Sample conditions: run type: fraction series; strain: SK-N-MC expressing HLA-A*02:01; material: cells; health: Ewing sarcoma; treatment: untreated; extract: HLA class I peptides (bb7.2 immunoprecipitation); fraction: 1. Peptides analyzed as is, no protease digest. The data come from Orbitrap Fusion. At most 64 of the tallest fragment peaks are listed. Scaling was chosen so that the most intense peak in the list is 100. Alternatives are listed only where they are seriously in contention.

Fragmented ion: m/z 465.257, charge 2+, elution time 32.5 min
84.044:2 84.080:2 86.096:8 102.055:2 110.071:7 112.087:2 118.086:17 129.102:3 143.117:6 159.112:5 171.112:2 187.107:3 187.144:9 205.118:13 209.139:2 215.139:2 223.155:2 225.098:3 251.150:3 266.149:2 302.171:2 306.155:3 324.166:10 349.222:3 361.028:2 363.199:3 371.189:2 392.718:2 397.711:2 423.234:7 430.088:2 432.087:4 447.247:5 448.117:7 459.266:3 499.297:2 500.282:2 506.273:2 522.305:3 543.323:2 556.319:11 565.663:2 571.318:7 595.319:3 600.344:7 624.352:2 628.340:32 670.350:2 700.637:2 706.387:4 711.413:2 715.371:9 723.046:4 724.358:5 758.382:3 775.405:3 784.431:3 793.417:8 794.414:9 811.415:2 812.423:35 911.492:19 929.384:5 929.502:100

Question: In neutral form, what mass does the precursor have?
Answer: With 1.00728 as the proton mass, (m/z − 1.00728) × 2 = 928.499 Da.

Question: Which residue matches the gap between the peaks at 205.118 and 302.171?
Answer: That is a gap of 97.053, so it matches proline (P) (residue mass 97.053).

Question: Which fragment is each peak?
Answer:
118.086 → y1 +V
205.118 → y2 +S
302.171 → y3 +P
715.371 → y7
215.139 → b2 +TL
500.282 → b4 +RE
571.318 → b5 +A
628.340 → b6 +G
363.199 → b7++ +P
812.423 → b8 +S
187.107 → y2-H2O
794.414 → b8-H2O
397.711 → b8-H2O++
187.144 → a2
543.323 → a5
600.344 → a6
784.431 → a8
929.502 → p
84.044 → E-H2O immonium
86.096 → L/I immonium
102.055 → E immonium
112.087 → R-NH3 immonium

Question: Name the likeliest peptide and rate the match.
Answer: {"TLREAGPSV": "99%"}

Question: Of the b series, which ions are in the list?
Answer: b2, b4, b5, b6, b7 and b8.

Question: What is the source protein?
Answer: Plakophilin-2 (PKP2, Q99959), residues 300 to 308.

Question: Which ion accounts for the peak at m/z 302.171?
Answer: m/z 302.171: y3, the last 3 residues (PSV), charge 1+.

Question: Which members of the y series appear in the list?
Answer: y1, y2, y3 and y7.